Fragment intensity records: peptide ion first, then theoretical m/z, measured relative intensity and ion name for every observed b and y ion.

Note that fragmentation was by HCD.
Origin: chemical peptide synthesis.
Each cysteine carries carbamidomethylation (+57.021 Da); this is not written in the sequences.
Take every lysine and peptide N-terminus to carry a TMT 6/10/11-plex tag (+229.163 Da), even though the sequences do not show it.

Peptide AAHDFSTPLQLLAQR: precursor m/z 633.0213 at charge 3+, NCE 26
```text
175.12 6 = y1+
255.16 13 = b3++
301.21 2 = b1+
303.18 7 = y2+
312.67 94 = b4++
364.72 2 = y6++
372.24 4 = b2+
374.21 26 = y3+
386.20 86 = b5++
421.27 1 = y7++
429.72 51 = b6++
469.79 96 = y8++
480.24 36 = b7++
487.30 34 = y4+
509.30 12 = b3+
528.77 4 = b8++
585.31 15 = b9++
600.38 33 = y5+
624.33 22 = b4+
649.34 23 = b10++
705.88 15 = b11++
728.44 39 = y6+
762.42 3 = b12++
771.40 12 = b5+
797.94 2 = b13++
841.53 13 = y7+
858.43 12 = b6+
938.58 100 = y8+
959.48 30 = b7+
1039.63 9 = y9+
1126.66 13 = y10+
1273.73 2 = y11+
```

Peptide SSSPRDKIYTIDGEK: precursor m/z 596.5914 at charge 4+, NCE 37
```text
317.20 2 = b1+
372.71 5 = b5++
376.28 40 = y1+
404.23 2 = b2+
406.24 4 = b7+++
430.23 16 = b6++
443.93 4 = b8+++
491.27 12 = b3+
498.29 9 = b9+++
505.32 12 = y2+
531.97 25 = b10+++
562.34 81 = y3+
569.67 16 = b11+++
608.01 100 = b12+++
608.86 2 = b7++
627.02 7 = b13+++
631.70 2 = y12+++
670.03 7 = b14+++
677.37 58 = y4+
744.42 26 = b5+
746.93 7 = b9++
762.96 9 = y9++
790.45 16 = y5+
797.45 14 = b10++
820.47 5 = y10++
854.00 4 = b11++
859.45 4 = b6+
891.50 11 = y6+
911.51 12 = b12++
940.02 4 = b13++
1004.54 5 = b14++
1054.56 4 = y7+
```

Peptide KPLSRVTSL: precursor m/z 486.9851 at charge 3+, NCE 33
```text
132.10 12 = y1+
219.13 21 = y2+
294.22 100 = b1++
320.18 2 = y3+
342.74 2 = b2++
399.29 10 = b3++
436.76 6 = y8++
442.80 6 = b4++
520.85 3 = b5++
587.43 9 = b1+
620.91 3 = b7++
662.38 5 = y6+
775.47 2 = y7+
872.52 48 = y8+
```